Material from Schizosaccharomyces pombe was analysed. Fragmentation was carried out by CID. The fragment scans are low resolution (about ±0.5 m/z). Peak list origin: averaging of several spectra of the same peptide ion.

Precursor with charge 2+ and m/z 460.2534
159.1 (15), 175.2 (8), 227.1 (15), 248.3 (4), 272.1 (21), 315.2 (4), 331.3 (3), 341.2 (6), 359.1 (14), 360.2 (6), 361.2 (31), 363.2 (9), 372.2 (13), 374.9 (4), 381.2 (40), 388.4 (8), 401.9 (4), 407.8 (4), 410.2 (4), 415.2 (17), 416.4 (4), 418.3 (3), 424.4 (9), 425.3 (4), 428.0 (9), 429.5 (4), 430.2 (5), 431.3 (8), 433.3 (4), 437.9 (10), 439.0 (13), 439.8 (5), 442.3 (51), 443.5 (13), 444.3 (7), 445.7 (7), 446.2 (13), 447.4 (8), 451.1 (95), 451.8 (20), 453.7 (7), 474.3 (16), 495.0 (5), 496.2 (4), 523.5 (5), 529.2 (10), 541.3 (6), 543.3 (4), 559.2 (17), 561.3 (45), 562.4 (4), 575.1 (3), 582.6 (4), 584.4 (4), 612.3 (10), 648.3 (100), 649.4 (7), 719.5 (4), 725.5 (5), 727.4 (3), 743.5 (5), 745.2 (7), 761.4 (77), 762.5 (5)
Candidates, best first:
  SALSSLWR (0.99)
Molecular formula: C41H66N12O12; Monoisotopic mass: 918.4923 Da; Protein: Probable importin subunit beta-4 (kap123, O60100); Order not shown by the fragments: S1-A2
Ion assignments: y1 (175.2) | b3 (272.1) | b4-H2O (341.2) | b4 (359.1) | y2 (361.2) | y6-H2O++ (372.2) | y6++ (381.2) | b5 (446.2) | parent-H2O++ (451.1) | y3 (474.3) | b6-H2O (541.3) | y4-H2O (543.3) | b6 (559.2) | y4 (561.3) | y4 M+1 (562.4) | y5 (648.3) | y5 M+1 (649.4) | b7-H2O (727.4) | y6 (761.4) | y6 M+1 (762.5)